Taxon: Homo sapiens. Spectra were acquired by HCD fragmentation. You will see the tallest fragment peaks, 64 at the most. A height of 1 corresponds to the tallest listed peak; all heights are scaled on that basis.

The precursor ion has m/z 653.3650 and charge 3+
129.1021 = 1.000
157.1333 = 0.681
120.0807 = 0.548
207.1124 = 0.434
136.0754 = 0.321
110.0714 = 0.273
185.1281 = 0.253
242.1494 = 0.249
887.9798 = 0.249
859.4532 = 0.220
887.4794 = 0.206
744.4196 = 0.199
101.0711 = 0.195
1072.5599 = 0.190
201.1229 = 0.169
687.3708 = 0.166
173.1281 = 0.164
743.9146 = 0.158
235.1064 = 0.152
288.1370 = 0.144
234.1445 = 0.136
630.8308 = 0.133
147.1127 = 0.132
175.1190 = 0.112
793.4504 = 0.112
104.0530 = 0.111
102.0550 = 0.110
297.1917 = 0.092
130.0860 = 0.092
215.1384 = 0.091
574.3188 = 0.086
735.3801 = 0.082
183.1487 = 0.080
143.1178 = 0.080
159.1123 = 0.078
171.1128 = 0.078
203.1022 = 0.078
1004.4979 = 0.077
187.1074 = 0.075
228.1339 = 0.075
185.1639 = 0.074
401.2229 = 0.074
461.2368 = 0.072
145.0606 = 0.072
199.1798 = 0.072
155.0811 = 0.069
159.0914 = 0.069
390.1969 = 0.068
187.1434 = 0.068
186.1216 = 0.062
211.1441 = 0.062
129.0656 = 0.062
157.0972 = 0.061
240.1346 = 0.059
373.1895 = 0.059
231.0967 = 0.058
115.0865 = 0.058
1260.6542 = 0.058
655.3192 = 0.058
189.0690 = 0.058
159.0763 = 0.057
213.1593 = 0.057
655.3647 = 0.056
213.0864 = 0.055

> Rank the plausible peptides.
ALGMVLLGAKDNTAQQISK
P(correct): 99%

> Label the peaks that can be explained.
147.11 is y1, 234.14 is y2, 1004.50 is y9, 1260.65 is y12, 630.83 is y12^2, 687.37 is y13^2, 743.91 is y14^2, 793.45 is y15^2, 887.48 is y17^2, 185.13 is b2, 242.15 is b3, 373.19 is b4, 129.10 is y1-18, 130.09 is y1-17, 157.13 is a2, 288.14 is int(GMV), 401.22 is int(LGMV), 101.07 is Q immonium, 104.05 is M immonium, 744.42 is y14^2 M+1, 887.98 is y17^2 M+1

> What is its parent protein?
Serpin B4 (SERPINB4, P48594), residues 37 to 55.

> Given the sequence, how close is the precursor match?
The mass error is +3.3 ppm, as the calculated m/z is 653.3628.

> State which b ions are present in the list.
b2, b3 and b4.